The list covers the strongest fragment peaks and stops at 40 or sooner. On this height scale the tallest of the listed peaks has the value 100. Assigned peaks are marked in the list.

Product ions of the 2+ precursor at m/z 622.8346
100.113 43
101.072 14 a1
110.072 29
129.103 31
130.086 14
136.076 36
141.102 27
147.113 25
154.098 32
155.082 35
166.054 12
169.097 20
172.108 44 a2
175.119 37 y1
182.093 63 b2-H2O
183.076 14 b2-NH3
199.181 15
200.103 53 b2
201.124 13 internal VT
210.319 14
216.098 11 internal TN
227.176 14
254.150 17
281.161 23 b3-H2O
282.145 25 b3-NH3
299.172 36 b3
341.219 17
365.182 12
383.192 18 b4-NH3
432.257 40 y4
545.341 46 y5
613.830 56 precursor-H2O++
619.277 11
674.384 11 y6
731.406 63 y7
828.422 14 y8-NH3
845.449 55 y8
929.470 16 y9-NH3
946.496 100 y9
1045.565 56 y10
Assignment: QAVTNGELGTVR 0.99
Modified residues: none; Formula: C51H89N17O19; Monoisotopic mass: 1243.6521 Da; Error: +2.1 ppm; Explained intensity: 67%; Residues the ladder does not order: Q1-A2, G9-V11

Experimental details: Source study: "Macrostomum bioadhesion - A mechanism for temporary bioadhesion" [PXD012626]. Source organism: Macrostomum lignano. The sample: strain: DV1; material: tail tissue; extract: deglycosylated. The proteins underwent trypsin digestion. MS2 spectra: HCD, acquired on Q Exactive.